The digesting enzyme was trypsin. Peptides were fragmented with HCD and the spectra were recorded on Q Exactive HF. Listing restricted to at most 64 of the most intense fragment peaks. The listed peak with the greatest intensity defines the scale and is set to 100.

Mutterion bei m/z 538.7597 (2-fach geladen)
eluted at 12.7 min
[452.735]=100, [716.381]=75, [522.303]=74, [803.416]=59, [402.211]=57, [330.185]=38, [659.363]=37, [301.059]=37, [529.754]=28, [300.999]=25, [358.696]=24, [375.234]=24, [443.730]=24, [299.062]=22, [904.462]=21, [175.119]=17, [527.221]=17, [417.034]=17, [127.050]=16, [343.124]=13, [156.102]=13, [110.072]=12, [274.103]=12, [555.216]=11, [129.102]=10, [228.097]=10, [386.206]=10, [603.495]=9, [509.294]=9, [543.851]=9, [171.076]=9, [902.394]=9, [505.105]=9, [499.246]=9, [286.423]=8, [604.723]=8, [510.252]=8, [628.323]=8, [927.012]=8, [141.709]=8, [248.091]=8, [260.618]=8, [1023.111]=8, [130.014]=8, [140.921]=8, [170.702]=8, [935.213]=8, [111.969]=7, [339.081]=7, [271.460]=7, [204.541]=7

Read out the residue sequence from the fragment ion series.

In neutral form, the 2+ precursor at m/z 538.7597 has a mass of 1075.505 Da.

Starting from water plus a proton (19.018), the y series reads from the C-terminus:
y1 175.119: +156.101 = R
y? 375.234: +200.115 = a mass that would fit L/I + S, or T + V
y? 522.303: +147.069 = F
y? 659.363: +137.060 = H
y? 716.381: +57.018 = G
y? 803.416: +87.035 = S
y? 904.462: +101.046 = T
From the last y ion up to MH+: 172.05 = a mass that would fit D + G

In the b series, reading runs from the N-terminus and begins at a proton (1.007):
b? 274.103: +273.096 = a mass that would fit S + W
b? 555.216: +281.113 = a gap, not read here
b? 902.394: +347.178 = a gap, not read here
Subtract the last b ion from the whole peptide (MH+, less water): 156.11 = R

Combined: (172.05 Da)TSGHF(200.115 Da)R. These steps give only the mass of each gap.

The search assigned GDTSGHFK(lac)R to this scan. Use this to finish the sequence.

GD weighs 172.048, for the gap of 172.05.
K(lac) weighs 200.116, for the gap of 200.115.
Its calculated mass is 1075.505 Da, and the precursor gives 1075.505.

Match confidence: 0.90
Peak annotations:
175.119 → y1+
375.234 → y2+
522.303 → y3+
659.363 → y4+
330.185 → y4++
716.381 → y5+
358.696 → y5++
803.416 → y6+
402.211 → y6++
904.462 → y7+
452.735 → y7++
510.252 → y8++
274.103 → b3+
555.216 → b6+
902.394 → b8+
443.730 → y7-H2O++
343.124 → b4-H2O+
527.221 → a6+
529.754 → precursor-H2O++
110.072 → H immonium